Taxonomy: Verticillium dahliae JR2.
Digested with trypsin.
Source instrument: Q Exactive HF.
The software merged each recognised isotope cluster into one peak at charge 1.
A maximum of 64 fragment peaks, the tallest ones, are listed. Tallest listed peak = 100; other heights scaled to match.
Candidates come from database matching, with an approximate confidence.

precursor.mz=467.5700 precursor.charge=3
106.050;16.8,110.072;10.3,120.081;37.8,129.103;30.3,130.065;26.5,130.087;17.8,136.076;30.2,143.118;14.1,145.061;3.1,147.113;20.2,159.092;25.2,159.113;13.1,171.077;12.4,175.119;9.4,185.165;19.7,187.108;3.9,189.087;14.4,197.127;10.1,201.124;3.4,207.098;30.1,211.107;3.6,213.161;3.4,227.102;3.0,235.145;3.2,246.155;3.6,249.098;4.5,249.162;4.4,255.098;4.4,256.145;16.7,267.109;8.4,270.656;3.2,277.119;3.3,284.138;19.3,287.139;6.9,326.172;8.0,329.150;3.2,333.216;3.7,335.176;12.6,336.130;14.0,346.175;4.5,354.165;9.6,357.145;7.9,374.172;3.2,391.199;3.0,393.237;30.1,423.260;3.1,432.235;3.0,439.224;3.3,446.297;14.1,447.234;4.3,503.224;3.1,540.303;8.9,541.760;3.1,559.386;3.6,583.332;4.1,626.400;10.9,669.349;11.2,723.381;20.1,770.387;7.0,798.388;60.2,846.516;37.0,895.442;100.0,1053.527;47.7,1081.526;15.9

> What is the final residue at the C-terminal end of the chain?
It is serine (S).

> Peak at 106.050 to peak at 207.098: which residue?
Here the gap is 101.048, a match for threonine (T) with its residue mass of 101.048.

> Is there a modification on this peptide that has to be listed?
The answer is no.

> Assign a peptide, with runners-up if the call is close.
RVHFEEPWLTS
Confidence: confident, 99%

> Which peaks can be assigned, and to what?
m/z 106.05: y1
m/z 110.07: imm H
m/z 120.08: b2-NH3 2+
m/z 159.09: imm W
m/z 189.09: y2-H2O
m/z 207.10: y2
m/z 227.10: int. EP
m/z 256.15: int. PW-CO
m/z 270.66: b4 2+
m/z 277.12: int. FE
m/z 284.14: int. PW
m/z 326.17: b5-H2O 2+
m/z 335.18: b5 2+
m/z 393.24: b3
m/z 439.22: b7-H2O 2+
m/z 540.30: b4
m/z 669.35: b5
m/z 798.39: b6
m/z 895.44: b7
m/z 1053.53: a8
m/z 1081.53: b8

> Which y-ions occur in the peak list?
y1 and y2.

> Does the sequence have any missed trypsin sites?
The chain stayed uncut after R1, which makes 1.